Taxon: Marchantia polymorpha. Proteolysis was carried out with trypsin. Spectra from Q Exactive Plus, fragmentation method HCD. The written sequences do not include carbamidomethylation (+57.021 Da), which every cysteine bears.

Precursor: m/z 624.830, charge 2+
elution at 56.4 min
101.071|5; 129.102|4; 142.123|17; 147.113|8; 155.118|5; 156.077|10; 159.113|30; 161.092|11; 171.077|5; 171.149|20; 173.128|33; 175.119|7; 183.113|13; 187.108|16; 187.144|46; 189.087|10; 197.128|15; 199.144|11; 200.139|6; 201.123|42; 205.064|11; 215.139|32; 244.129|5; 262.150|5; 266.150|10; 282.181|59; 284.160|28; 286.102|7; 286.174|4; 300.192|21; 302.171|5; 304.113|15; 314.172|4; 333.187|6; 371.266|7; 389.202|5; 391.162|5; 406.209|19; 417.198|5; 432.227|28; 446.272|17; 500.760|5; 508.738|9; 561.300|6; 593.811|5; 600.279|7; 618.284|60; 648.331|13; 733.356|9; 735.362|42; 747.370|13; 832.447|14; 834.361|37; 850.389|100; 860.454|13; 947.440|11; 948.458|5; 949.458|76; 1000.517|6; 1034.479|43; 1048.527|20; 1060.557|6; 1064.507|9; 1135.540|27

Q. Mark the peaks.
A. {"175.119": "y1", "262.150": "y2", "333.187": "y3", "446.272": "y4", "561.300": "y5", "648.331": "y6", "735.362": "y7", "850.389": "y8", "949.458": "y9", "1048.527": "y10", "201.123": "b2", "300.192": "b3", "183.113": "b2-H2O", "282.181": "b3-H2O", "173.128": "a2", "171.149": "int(VV-CO)", "199.144": "int(VV)", "286.174": "int(SVV)", "314.172": "int(VVD)"}

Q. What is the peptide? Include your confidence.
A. LSVVDSSDLASR
Assignment confidence: high
Other candidates: n/a
Apparently also in the isolation window: SVGM(ox)IESVPGMK (2+, m/z 625.81): y1 147.113, b2 187.108, b3 244.129, b4 391.162, y4 432.227, y7 747.370, y8 860.454, y10 1064.507